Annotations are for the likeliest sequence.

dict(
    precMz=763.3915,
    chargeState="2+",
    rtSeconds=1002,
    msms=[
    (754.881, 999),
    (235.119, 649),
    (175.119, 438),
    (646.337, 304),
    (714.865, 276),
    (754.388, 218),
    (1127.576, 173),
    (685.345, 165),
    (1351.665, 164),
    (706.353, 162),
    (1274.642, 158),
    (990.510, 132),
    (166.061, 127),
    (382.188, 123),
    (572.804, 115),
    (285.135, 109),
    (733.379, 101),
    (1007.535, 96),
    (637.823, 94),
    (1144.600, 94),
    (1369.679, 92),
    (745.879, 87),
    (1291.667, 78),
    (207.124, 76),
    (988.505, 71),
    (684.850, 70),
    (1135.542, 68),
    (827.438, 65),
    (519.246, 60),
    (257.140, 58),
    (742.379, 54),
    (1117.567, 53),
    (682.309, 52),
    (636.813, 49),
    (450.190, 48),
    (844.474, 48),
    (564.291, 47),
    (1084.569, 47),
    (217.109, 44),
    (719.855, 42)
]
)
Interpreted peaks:
mz,ion
175.119,y1
844.474,y7
1007.535,y8
1144.600,y9
572.804,y9^2
1291.667,y10
646.337,y10^2
714.865,y11^2
235.119,b2
382.188,b3
519.246,b4
682.309,b5
1351.665,b11
990.510,y8-17
1127.576,y9-17
564.291,y9-17^2
1274.642,y10-17
637.823,y10-17^2
706.353,y11-17^2
217.109,b2-18
207.124,a2
754.388,precursor-18^2
754.881,precursor-17^2
257.140,internal HF-28
285.135,internal HF
Candidate sequences: {"PHFHYNNSVVRR": 0.99}
Molecular formula: C68H100N24O17
Calculated mass: 1524.7698 Da
Precursor mass error: -0.9 ppm
Matched intensity: 81%
Bonds covered: 6 of 11

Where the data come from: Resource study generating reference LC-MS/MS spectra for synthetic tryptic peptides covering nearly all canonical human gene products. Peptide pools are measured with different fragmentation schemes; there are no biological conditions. Sample details: run type: standard. Tandem mass spectra were obtained by HCD. Sample: chemically synthesised peptides.